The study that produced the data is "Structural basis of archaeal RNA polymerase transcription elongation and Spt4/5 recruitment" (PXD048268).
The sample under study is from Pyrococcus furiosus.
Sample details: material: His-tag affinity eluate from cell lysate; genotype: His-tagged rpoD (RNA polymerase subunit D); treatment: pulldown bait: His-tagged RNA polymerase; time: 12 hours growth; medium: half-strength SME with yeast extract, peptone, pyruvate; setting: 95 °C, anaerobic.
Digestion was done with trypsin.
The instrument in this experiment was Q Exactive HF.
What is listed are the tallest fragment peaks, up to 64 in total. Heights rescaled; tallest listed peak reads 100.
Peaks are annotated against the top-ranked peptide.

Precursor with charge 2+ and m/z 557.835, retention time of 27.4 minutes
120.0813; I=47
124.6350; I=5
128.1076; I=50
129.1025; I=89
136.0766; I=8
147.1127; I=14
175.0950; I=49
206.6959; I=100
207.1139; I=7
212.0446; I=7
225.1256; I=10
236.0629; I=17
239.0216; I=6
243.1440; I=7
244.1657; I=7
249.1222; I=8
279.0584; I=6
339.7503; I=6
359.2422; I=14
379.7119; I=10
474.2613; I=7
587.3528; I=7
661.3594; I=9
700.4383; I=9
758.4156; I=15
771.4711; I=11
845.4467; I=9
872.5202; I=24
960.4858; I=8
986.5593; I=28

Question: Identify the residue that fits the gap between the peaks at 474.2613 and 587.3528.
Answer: gap=113.0915; residue=leucine or isoleucine (L/I); residue mass=113.0841

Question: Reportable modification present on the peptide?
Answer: No reportable modification.

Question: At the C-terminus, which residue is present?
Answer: R = arginine.

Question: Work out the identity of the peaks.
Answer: y3 359.2422, y4 474.2613, y5 587.3528, y6 700.4383, y7 771.4711, y8 872.5202, y9 986.5593, b2 243.1440

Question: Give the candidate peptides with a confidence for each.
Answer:
- KNTALLDIAR	0.99

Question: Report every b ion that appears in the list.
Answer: b2.

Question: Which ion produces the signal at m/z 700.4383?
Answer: At m/z 700.4383 the ion is y6, which denotes the last 6 residues (LLDIAR), charge 1+.

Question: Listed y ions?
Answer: y3, y4, y5, y6, y7, y8 and y9.